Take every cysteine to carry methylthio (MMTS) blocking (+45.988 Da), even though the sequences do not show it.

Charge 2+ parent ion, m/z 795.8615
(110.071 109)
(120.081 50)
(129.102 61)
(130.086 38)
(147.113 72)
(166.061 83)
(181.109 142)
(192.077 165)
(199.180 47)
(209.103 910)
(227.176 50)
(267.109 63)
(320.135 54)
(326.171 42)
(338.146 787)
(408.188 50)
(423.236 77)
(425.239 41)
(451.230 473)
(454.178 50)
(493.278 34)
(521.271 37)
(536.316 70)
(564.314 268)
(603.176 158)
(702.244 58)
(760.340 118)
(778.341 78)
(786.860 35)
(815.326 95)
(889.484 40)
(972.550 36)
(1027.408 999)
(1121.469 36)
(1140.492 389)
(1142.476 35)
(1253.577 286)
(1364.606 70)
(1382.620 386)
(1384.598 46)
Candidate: AHEILPDLVCCSAK
How sure: 99%
Modified residues: only the fixed ones; Mass error: +0.6 ppm; Intensity explained: 91%; Protein: T-complex protein 1 subunit theta (Cct8, D4ACB8); Location: 139-152; Taxon: Rattus norvegicus; Precursor neutral mass: 1589.708 Da
What each peak is: 1027.408 y9+, 209.103 b2+, 338.146 b3+, 451.230 b4+, 1140.492 y10+, 1382.620 y12+, 1253.577 y11+, 564.314 b5+, 603.176 y5+, 181.109 a2+, 760.340 y13++, 110.071 imm. H, 815.326 y7+, 423.236 a4+, 147.113 y1+, 1364.606 y12-H2O+, 536.316 a5+, 267.109 int HE, 129.102 y1-H2O+, 702.244 y6+, 320.135 b3-H2O+, 454.178 y4+, 227.176 int IL, 199.180 int IL-CO, 326.171 int LPD, 425.239 int PDLV, 889.484 b8+, 130.086 y1-NH3+, 786.860 p-H2O++, 493.278 int HEIL

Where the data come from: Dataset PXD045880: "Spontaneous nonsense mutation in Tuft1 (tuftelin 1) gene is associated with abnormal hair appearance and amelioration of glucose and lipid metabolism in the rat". The biological material was derived from Rattus norvegicus. Liver powder solubilised in 1% SDS, reduced with TCEP, alkylated with MMTS, SP4 cleanup, Lys-C/trypsin digestion, C18 desalting; 50 cm C18 nanoLC, 120 min gradient, Orbitrap Exploris 480 DDA with FAIMS (-40/-60 V). Experimental condition: strain: BXH6 recombinant inbred; material: liver; genotype: wild type. The protease here was trypsin. Mass spectrometer Orbitrap Exploris 480, fragmentation HCD.